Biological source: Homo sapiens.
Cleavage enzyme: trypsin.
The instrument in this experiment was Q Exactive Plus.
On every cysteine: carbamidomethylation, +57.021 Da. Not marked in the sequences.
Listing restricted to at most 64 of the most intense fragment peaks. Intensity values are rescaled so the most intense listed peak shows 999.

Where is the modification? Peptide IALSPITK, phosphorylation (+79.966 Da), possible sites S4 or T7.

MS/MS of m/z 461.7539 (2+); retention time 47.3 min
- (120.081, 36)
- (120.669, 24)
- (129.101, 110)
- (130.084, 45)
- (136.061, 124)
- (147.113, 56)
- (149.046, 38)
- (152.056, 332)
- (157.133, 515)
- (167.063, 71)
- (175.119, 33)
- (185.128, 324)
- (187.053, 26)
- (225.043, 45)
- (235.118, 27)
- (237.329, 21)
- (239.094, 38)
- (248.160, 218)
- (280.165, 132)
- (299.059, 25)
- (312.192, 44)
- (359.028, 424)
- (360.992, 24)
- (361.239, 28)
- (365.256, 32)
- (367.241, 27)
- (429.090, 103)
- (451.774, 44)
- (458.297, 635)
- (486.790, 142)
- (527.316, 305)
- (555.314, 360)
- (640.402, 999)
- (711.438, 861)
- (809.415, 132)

Evidence: y2 at 248.160 and y4 at 458.297. Fits S4. Does not fit T7. Answer: S4 (IALS[Phospho]PITK).

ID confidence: 99%
Explained peaks: 147.113 y1; 248.160 y2; 458.297 y4; 809.415 y7; 185.128 b2; 129.101 y1-H2O; 130.084 y1-NH3; 527.316 y5-H3PO4; 640.402 y6-H3PO4; 711.438 y7-H3PO4; 157.133 a2; 312.192 internal PIT